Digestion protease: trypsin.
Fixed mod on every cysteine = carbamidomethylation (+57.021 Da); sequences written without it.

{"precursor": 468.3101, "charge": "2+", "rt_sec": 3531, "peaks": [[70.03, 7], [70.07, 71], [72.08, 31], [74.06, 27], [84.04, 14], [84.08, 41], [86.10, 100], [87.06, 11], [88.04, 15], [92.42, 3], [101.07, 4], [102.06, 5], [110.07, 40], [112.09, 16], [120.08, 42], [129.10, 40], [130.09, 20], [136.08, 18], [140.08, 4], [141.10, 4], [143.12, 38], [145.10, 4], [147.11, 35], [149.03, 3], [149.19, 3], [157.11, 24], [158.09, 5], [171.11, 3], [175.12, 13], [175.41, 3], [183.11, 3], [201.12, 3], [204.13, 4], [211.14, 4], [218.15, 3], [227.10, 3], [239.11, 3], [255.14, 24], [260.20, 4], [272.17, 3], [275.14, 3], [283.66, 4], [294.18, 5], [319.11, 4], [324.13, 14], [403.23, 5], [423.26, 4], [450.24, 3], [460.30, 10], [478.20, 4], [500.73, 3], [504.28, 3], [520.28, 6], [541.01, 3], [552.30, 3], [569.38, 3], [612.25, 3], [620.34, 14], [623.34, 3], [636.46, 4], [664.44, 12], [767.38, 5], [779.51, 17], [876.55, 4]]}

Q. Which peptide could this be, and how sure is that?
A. RPLLIAPR - 95%

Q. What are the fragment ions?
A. 86.10 = Imm-L/I, 70.07 = Imm-P, 255.14 = y2-NH3, 157.11 = y1-H2O, 779.51 = y7, 112.09 = Imm-R-NH3, 175.12 = y1, 664.44 = b6, 158.09 = y1-NH3, 636.46 = a6, 569.38 = y5, 272.17 = y2